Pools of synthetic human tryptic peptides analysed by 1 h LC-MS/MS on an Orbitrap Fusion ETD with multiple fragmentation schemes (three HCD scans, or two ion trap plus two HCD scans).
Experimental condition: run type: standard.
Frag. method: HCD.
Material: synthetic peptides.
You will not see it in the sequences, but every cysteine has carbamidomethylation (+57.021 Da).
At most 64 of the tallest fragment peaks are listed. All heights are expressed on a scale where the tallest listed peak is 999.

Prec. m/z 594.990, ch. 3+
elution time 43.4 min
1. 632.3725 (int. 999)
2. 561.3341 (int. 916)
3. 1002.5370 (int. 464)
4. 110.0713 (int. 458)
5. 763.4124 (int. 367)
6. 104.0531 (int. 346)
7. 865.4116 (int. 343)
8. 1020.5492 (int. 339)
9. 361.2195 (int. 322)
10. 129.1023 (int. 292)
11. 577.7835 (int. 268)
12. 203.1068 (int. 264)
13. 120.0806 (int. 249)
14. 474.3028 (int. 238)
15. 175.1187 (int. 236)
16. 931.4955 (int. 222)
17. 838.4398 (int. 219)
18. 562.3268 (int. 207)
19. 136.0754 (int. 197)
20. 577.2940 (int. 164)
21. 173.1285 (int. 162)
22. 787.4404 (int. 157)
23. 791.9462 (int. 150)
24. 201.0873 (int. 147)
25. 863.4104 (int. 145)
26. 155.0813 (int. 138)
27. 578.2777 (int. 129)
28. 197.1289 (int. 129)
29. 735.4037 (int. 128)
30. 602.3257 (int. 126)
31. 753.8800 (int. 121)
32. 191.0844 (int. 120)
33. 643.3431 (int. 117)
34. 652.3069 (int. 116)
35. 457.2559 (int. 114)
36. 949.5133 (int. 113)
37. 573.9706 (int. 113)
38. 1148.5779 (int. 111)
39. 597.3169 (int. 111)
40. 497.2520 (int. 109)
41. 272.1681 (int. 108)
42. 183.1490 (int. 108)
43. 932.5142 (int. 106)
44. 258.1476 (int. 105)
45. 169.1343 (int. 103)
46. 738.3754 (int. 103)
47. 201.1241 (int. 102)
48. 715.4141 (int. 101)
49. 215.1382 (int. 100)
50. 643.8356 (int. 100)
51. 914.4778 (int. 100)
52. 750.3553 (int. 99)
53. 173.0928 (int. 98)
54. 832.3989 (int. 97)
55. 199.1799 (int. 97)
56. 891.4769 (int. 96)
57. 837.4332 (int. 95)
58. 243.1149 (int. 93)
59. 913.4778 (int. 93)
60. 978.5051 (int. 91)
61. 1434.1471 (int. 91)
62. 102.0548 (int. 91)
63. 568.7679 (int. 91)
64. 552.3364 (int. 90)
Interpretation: EAIALHGLSGAMASISVR (0.99)
Chemical formula: C76H131N23O24S | Bond coverage: 12 of 17 | Precursor neutral mass: 1781.948 Da | Residues whose order the peaks leave open: E1-A2, A4-L5, H6-L8, S16-V17
Annotated peaks:
102.0548 → a1
104.0531 → M immonium
110.0713 → H immonium
173.0928 → a2
173.1285 → int(LS-CO)
175.1187 → y1
201.0873 → b2
201.1241 → int(LS)
258.1476 → int(GLS)
272.1681 → y5-H2O++
361.2195 → y3
474.3028 → y4
561.3341 → y5
632.3725 → y6
643.3431 → y13++
735.4037 → y15++
763.4124 → y7
787.4404 → b8-H2O
791.9462 → y16++
891.4769 → y9
931.4955 → b10-H2O
949.5133 → b10
978.5051 → y10
1002.5370 → b11-H2O
1020.5492 → b11